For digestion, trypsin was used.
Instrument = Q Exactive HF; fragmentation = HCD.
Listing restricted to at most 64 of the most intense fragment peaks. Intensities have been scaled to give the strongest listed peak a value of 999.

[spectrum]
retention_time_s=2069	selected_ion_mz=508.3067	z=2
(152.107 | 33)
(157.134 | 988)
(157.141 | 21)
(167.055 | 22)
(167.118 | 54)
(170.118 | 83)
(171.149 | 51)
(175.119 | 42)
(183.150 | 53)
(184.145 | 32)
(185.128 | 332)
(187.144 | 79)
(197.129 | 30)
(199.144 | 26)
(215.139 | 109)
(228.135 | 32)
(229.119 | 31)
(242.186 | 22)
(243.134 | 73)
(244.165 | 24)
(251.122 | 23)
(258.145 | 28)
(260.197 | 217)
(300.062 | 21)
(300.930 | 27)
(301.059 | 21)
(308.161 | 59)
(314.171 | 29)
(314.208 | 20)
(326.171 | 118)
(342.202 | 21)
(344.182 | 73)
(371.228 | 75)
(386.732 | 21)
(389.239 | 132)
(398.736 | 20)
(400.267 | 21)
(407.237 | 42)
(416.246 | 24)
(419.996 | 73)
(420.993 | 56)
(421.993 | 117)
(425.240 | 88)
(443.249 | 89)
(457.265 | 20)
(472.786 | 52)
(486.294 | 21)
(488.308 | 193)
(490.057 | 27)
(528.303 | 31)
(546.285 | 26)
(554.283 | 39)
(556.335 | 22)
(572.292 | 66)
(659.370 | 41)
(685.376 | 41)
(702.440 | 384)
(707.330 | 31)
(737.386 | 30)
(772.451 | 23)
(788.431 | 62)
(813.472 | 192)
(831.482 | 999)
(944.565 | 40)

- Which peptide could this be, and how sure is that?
  ALEK[hydroxyisobutyryl]VELK (probable, 90%)

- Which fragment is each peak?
    157.134 a2
  167.118 b2-H2O
  185.128 b2
  215.139 internal-LE-CO
  229.119 internal-VE
  242.186 y2-H2O
  243.134 internal-LE
  260.197 y2
  314.171 b3
  314.208 internal-K[hydroxyisobutyryl]V
  326.171 internal-EK[hydroxyisobutyryl]-H2O
  342.202 internal-VEL
  344.182 internal-EK[hydroxyisobutyryl]
  371.228 y3-H2O
  389.239 y3
  407.237 y6-H2O²⁺
  416.246 y6²⁺
  425.240 internal-EK[hydroxyisobutyryl]V-H2O
  443.249 internal-EK[hydroxyisobutyryl]V
  457.265 internal-LEK[hydroxyisobutyryl]
  472.786 y7²⁺
  488.308 y4
  528.303 b4
  556.335 internal-LEK[hydroxyisobutyryl]V
  572.292 internal-EK[hydroxyisobutyryl]VE
  702.440 y5
  813.472 y6-H2O
  831.482 y6
  944.565 y7